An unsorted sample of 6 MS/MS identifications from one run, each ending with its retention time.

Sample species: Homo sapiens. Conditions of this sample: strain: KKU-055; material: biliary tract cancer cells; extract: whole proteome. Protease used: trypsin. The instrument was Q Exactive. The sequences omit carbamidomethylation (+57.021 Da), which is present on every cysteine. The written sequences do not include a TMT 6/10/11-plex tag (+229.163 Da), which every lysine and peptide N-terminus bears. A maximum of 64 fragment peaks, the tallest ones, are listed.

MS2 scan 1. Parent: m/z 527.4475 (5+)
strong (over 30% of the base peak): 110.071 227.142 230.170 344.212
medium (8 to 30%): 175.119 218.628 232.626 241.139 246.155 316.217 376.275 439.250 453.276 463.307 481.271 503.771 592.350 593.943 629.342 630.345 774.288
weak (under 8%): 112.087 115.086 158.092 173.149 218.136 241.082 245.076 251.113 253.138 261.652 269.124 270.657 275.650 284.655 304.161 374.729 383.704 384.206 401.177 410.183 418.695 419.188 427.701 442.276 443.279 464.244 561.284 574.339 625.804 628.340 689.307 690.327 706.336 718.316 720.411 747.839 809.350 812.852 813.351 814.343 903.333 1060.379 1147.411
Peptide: NHSGNDERDEEDEERESK [99%]
Assignments: 110.071 imm(H), 112.087 imm(R-NH3), 230.170 intact tag, 232.626 b2-NH3^2+, 241.139 b2^2+, 245.076 internal DE, 275.650 b3-H2O^2+, 284.655 b3^2+, 304.161 b4-H2O^2+, 316.217 a1, 344.212 b1, 374.729 y4^2+, 376.275 y1, 401.177 internal DER, 418.695 b6-H2O^2+, 419.188 b6-NH3^2+, 427.701 b6^2+, 439.250 y5^2+, 453.276 a2, 463.307 y2, 464.244 b2-NH3, 481.271 b2, 503.771 y6^2+, 561.284 y7^2+, 574.339 y3-H2O, 592.350 y3, 593.943 y12^3+, 625.804 y8^2+, 689.307 y15^3+, 690.327 y9^2+, 718.316 y16^3+, 747.839 y10^2+, 814.343 b12^2+
tR = 39.4 min

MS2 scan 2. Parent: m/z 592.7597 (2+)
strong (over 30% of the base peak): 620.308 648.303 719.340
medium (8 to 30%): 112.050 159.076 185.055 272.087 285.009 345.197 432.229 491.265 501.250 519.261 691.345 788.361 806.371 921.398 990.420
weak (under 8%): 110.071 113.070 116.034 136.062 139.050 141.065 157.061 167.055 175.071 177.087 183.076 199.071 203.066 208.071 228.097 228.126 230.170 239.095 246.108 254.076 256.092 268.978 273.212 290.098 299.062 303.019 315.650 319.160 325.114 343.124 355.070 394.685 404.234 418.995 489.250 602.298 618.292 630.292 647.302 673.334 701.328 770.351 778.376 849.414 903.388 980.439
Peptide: DSSEASDSAS [99%]
Assignments: 157.061 internal SS-H2O, 159.076 y2-H2O, 175.071 internal SS, 177.087 y2, 185.055 internal SD-H2O, 203.066 internal SD, 230.170 intact tag, 246.108 y3-H2O, 272.087 internal SDS-H2O, 290.098 internal SDS, 345.197 b1, 404.234 a2, 432.229 b2, 491.265 a3, 501.250 b3-H2O, 519.261 b3, 620.308 a4, 630.292 b4-H2O, 648.303 b4, 691.345 a5, 701.328 b5-H2O, 719.340 b5, 778.376 a6, 788.361 b6-H2O, 806.371 b6, 903.388 b7-H2O, 921.398 b7, 990.420 b8-H2O
tR = 31.7 min

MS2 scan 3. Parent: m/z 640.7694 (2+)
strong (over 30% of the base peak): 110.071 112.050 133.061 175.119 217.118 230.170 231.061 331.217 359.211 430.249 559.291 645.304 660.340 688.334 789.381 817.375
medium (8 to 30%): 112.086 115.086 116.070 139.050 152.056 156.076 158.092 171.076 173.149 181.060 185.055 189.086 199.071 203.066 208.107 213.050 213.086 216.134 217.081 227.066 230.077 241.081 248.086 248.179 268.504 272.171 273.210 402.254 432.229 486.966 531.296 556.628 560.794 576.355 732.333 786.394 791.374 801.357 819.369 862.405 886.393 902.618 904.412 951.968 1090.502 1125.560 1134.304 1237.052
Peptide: EAEEESEDN [99%]
Assignments: 133.061 y1, 230.077 y2-H2O, 230.170 intact tag, 231.061 y2-NH3, 248.086 y2, 331.217 a1, 359.211 b1, 402.254 a2, 430.249 b2, 531.296 a3, 559.291 b3, 660.340 a4, 688.334 b4, 789.381 a5, 817.375 b5, 886.393 b6-H2O, 904.412 b6
tR = 36.5 min

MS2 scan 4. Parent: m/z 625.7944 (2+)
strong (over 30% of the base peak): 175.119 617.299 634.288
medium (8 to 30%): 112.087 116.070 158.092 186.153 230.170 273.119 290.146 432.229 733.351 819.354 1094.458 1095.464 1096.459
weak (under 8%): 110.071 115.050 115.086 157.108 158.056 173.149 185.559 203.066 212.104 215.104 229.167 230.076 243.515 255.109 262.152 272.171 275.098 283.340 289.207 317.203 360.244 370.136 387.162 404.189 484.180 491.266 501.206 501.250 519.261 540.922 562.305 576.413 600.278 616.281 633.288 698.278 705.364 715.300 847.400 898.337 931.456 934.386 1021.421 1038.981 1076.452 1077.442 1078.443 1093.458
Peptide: SDSDVNNDR [99%]
Assignments: 112.087 imm(R-NH3), 157.108 y1-H2O, 158.092 y1-NH3, 175.119 y1, 203.066 internal DS, 215.104 internal DV, 230.076 internal ND, 230.170 intact tag, 273.119 y2-NH3, 289.207 a1, 290.146 y2, 317.203 b1, 387.162 y3-NH3, 404.189 y3, 432.229 b2, 491.266 a3, 501.206 y4-NH3, 501.250 b3-H2O, 519.261 b3, 600.278 y5-NH3, 616.281 b4-H2O, 617.299 y5, 634.288 b4, 705.364 a5, 715.300 y6-NH3, 733.351 b5, 819.354 y7, 847.400 b6, 934.386 y8
tR = 31.8 min

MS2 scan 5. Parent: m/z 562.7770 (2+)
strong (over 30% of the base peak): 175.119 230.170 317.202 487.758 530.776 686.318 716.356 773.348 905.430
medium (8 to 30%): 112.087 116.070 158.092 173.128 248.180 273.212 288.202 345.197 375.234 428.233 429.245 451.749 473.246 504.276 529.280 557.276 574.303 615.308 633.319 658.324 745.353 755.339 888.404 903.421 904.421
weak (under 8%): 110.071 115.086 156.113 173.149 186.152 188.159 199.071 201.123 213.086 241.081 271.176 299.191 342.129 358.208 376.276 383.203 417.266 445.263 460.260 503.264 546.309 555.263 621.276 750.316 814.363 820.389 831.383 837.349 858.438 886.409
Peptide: DM(+15.99)EESIR [99%]
Assignments: 112.087 imm(R-NH3), 158.092 y1-NH3, 175.119 y1, 230.170 intact tag, 271.176 y2-NH3, 288.202 y2, 317.202 a1, 345.197 b1, 358.208 y3-NH3, 375.234 y3, 428.233 b2-CH4SO, 504.276 y4, 530.776 prec-CH4SO^2+, 557.276 b3-CH4SO, 615.308 y5-H2O, 621.276 b3, 633.319 y5, 686.318 b4-CH4SO, 716.356 y6-CH4SO, 750.316 b4, 773.348 b5-CH4SO, 837.349 b5
tR = 42.4 min

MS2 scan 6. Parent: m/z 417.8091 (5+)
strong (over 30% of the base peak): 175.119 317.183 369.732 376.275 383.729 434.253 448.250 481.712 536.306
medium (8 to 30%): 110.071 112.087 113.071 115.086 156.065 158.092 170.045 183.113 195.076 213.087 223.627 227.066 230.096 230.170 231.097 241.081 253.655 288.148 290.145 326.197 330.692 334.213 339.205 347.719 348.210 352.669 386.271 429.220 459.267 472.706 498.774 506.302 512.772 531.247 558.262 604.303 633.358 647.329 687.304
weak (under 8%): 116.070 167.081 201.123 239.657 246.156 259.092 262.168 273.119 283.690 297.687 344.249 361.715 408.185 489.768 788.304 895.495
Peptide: RHATAEEVEEEERDR [99%]
Assignments: 110.071 imm(H), 112.087 imm(R-NH3), 158.092 y1-NH3, 175.119 y1, 223.627 y3^2+, 230.170 intact tag, 253.655 b2-NH3^2+, 262.168 b2^2+, 273.119 y2-NH3, 288.148 y4^2+, 290.145 y2, 297.687 b3^2+, 339.205 b4-H2O^2+, 348.210 b4^2+, 352.669 y5^2+, 383.729 b5^2+, 386.271 b1, 408.185 y6-H2O^2+, 429.220 y3-NH3, 448.250 b6^2+, 472.706 y7-H2O^2+, 481.712 y7^2+, 506.302 b2-NH3, 512.772 b7^2+, 531.247 y8^2+, 558.262 y4-NH3, 687.304 y5-NH3, 895.495 b6
tR = 46.2 min